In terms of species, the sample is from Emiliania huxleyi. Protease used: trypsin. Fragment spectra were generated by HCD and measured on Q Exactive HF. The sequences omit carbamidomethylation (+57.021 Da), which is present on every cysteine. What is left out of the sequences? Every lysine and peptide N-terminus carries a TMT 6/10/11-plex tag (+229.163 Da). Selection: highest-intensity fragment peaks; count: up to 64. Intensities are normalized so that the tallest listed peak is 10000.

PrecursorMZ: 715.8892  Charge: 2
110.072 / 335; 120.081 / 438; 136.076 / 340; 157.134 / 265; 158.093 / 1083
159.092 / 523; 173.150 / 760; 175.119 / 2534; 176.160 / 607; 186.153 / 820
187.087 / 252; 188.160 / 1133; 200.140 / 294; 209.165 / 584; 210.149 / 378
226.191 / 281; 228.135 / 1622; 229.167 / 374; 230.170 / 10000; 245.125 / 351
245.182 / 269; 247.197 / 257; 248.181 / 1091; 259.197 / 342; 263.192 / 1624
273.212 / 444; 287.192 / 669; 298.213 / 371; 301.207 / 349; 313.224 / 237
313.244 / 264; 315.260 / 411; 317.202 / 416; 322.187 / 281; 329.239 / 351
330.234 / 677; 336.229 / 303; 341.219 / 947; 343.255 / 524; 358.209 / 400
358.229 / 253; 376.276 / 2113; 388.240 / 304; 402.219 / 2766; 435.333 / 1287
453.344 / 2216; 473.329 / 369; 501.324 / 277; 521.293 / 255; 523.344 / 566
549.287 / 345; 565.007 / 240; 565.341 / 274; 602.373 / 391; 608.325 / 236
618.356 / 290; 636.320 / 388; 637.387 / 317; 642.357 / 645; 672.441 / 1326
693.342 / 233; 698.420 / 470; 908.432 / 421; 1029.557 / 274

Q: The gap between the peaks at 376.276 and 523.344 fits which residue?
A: The gap is 147.068, which matches phenylalanine (F), residue mass 147.068.

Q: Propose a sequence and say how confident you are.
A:
1. GDFSGTNFK (prob. 99%)

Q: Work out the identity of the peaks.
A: 230.170 is intact tag | 402.219 is b2 | 376.276 is y1 | 287.192 is b1 | 523.344 is y2 | 120.081 is imm(F) | 908.432 is b7 | 636.320 is b4 | 549.287 is b3 | 259.197 is a1 | 637.387 is y3 | 1029.557 is y7 | 521.293 is a3 | 608.325 is a4 | 693.342 is b5

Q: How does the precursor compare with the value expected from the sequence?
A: Calculated m/z 715.8876 implies an error of +2.2 ppm.